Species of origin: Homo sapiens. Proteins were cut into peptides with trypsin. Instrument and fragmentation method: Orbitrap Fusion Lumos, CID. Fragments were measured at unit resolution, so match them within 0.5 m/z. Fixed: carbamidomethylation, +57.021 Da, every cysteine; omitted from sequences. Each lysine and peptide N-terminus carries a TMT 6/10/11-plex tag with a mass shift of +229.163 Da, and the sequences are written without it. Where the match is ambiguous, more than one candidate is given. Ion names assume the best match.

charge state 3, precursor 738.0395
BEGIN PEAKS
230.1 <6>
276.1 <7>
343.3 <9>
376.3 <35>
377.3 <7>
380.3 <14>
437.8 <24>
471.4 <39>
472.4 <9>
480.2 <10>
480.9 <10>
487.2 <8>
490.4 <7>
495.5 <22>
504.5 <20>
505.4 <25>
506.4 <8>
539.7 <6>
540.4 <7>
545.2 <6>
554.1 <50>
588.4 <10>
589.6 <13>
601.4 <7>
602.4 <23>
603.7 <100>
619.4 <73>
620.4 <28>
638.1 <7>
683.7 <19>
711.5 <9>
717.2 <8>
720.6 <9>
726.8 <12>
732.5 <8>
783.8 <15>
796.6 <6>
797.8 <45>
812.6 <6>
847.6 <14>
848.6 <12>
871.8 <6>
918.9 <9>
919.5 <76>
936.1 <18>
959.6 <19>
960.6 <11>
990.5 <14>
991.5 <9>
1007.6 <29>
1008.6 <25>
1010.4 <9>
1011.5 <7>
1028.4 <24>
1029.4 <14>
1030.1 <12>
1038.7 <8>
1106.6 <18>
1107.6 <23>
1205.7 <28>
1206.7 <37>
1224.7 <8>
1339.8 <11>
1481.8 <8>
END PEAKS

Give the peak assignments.
376.3: y1 +K, 505.4: y2 +E, 619.4: y3 +N, 732.5: y4 +I, 847.6: y5 +D, 1007.6: y6 +C, 504.5: y6(2+), 871.8: y12(2+), 343.3: b1 +I, 471.4: b2 +Q, 812.6: b5 +PED, 959.6: b6 +M[Oxidation], 1205.7: b8 +FV, 603.7: b8(2+), 683.7: b9(2+) +C, 797.8: b11(2+) +DI, 918.9: b13(2+) +NE, 487.2: y2-H2O, 601.4: y3-H2O, 602.4: y3-NH3, 990.5: y6-NH3, 540.4: a3, 554.1: y7(2+) or b7(2+), 1106.6: y7 or b7, 377.3: y1 iso1, 472.4: b2 iso1, 506.4: y2 iso1, 620.4: y3 iso1, 960.6: b6 iso1, 991.5: y6-NH3 iso1

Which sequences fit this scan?
  IQPEDM[Oxidation]FVCDINEK (confident)

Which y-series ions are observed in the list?
y1, y2, y3, y4, y5, y6 and y12.

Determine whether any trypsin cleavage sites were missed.
No.

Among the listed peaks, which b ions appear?
b1, b2, b5, b6, b8, b9, b11 and b13.

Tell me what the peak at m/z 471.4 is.
The peak at m/z 471.4 is b2: the first 2 residues (IQ), charge 1+.